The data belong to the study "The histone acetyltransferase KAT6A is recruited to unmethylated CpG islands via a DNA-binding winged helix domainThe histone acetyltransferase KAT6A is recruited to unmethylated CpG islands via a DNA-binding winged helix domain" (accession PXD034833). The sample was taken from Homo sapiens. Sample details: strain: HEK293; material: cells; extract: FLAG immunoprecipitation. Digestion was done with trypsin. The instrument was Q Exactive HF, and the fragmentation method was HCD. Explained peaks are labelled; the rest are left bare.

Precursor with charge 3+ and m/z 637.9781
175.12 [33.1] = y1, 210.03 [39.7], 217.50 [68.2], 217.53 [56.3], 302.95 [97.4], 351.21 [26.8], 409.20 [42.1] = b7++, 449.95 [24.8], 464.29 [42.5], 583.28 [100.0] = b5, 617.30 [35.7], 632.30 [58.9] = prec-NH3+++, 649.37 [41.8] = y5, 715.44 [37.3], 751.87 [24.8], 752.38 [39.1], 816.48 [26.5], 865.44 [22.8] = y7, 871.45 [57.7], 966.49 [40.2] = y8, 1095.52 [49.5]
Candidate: REPAEPHETSEPTYLR
Certainty: 0.90
Theoretical neutral mass: 1910.9123 Da
Precursor error: +0.1 ppm
Explained intensity: 35%
Backbone bonds with an ion: 6 of 15
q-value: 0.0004
Source protein: Methylcytosine dioxygenase TET2 (TET2, Q6N021)
Position in protein: 1951-1966
Species: Homo sapiens
Measured neutral mass: 1910.912 Da
Order not shown by the fragments: R1-E5, P6-H7, S10-E11, P12-L15